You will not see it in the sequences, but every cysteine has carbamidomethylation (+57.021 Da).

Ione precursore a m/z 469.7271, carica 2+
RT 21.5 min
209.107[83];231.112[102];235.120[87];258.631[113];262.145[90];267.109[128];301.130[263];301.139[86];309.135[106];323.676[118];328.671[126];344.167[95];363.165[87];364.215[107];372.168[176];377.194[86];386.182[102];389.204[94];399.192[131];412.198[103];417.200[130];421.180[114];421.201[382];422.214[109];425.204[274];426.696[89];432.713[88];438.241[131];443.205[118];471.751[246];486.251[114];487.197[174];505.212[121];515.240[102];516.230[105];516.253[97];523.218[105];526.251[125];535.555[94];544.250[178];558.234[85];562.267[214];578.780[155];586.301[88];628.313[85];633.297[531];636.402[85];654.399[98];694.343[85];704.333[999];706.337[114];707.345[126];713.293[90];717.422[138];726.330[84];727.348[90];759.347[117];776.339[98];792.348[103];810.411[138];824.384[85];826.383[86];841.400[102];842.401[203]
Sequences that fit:
- PHAAHYDK (confidence 0.99)
PTMs: none; Chemical formula: C42H59N13O12; Theoretical neutral mass: 937.4406 Da; Cleavages seen: 7 of 7; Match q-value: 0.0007; Measured neutral mass: 937.440 Da; Cleavage: one end was not made by the enzyme
Identified fragments: y6 at 704.333, y5 at 633.297, y7++ at 421.201, y3 at 425.204, y4 at 562.267, y4-H2O at 544.250, internal-AHY at 372.168, internal-AHYD at 487.197, internal-HAAH at 417.200, internal-AAHY at 443.205, y7-H2O++ at 412.198, b7 at 792.348, y7 at 841.400, y2 at 262.145, b2 at 235.120, b4 at 377.194, y7-NH3 at 824.384

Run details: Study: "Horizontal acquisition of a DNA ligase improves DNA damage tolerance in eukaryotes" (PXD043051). Derived from Adineta vaga. Proteolytic enzyme: trypsin. Instrument of acquisition: timsTOF Pro.